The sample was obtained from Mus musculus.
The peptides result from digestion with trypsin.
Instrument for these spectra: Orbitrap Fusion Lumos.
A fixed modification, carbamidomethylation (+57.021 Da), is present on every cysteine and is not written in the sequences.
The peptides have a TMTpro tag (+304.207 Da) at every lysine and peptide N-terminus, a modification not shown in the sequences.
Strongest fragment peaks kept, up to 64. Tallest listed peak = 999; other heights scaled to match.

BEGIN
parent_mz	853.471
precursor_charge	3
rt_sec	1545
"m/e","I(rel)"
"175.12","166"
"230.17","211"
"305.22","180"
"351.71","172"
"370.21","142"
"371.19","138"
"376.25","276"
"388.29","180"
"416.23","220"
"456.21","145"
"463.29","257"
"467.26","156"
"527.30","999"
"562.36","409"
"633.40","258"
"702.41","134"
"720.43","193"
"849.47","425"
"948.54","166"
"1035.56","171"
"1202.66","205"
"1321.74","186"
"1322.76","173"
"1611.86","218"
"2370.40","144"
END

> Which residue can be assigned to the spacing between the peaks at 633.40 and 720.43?
A difference of 87.03 is observed; it matches serine (S), residue mass 87.03.

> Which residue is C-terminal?
Arginine, symbol R.

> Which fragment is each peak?
527.30 -> y5; 849.47 -> b6; 562.36 -> b3; 376.25 -> b1; 633.40 -> b4; 463.29 -> b2; 720.43 -> b5; 1321.74 -> y10; 305.22 -> whole tag; 1035.56 -> b8; 175.12 -> y1; 948.54 -> b7; 702.41 -> b5-H2O

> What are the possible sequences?
ASVASEVSTTSSTSKPPTGR, probability 0.99

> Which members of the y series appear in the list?
y1, y5 and y10.